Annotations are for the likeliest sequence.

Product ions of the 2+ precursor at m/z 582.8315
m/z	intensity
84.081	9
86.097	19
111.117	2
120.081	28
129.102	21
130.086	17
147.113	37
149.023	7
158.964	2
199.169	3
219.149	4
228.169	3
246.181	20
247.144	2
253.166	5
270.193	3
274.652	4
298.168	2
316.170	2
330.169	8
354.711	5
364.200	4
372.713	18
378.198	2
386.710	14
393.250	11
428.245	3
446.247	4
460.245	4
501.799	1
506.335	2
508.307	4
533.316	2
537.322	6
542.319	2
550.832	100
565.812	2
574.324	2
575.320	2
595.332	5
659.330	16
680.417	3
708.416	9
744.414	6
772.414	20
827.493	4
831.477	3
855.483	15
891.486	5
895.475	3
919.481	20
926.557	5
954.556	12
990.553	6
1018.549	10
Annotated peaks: 84.081 [immonium K-NH3], 86.097 [immonium L/I], 120.081 [immonium F], 129.102 [y1-H2O], 130.086 [y1-NH3], 147.113 [y1], 219.149 [internal FV-CO], 228.169 [y2-H2O], 246.181 [y2], 247.144 [internal FV], 253.166 [b2-NH3], 270.193 [b2], 330.169 [b6 2+], 378.198 [b7-NH3 2+], 386.710 [b7 2+], 393.250 [y3], 460.245 [b8 2+], 506.335 [y4], 550.832 [p-CH4SO 2+], 574.324 [p-NH3 2+], 595.332 [b6-CH4SO], 659.330 [b6], 708.416 [b7-CH4SO], 772.414 [b7], 831.477 [y8-CH4SO], 855.483 [b8-CH4SO], 891.486 [a8], 895.475 [y8], 919.481 [b8], 954.556 [b9-CH4SO], 990.553 [a9], 1018.549 [b9]
Candidate: LRGGM[Oxidation]QIFVK, probability 99%
Mods: oxidation on M5
Calculated mass: 1163.6485 Da
Mass error: -0.0 ppm
Bond coverage: 5 of 9

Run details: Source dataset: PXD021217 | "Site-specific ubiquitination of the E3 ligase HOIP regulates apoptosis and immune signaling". The origin of the sample is Homo sapiens. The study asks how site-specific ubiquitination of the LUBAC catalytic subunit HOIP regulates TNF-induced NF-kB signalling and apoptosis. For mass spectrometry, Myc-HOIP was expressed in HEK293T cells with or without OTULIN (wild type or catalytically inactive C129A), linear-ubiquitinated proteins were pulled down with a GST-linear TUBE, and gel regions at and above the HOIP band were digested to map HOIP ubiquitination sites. The sample: strain: HEK293T; material: cells; extract: GST-linear TUBE pulldown, in-gel tryptic digest. The peptides come from proteins digested with trypsin. MS/MS on Q Exactive, fragmentation by HCD.